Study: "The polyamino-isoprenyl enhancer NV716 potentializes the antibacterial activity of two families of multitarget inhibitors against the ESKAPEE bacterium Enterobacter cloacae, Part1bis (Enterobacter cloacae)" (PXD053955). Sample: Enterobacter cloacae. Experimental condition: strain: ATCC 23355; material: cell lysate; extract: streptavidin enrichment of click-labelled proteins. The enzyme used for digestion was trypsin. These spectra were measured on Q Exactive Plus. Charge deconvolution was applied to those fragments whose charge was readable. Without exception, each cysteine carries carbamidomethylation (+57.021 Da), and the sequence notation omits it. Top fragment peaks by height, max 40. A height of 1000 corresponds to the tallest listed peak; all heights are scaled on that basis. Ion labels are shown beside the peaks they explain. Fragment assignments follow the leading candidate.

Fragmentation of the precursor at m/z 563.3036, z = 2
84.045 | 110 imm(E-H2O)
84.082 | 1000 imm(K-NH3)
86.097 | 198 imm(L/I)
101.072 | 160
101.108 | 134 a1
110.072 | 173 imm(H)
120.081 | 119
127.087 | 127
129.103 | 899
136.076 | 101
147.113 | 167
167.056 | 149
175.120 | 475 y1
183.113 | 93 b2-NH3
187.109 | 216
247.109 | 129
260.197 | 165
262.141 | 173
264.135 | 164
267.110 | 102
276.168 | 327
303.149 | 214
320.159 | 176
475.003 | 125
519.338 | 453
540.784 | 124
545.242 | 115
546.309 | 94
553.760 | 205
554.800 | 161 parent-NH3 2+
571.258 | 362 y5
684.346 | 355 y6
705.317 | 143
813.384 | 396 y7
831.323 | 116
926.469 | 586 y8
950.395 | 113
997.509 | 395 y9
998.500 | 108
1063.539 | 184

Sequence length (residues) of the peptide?
Length: 10 residues.

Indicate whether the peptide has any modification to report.
No.

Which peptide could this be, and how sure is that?
* KALELSGHDR (secure, 99%)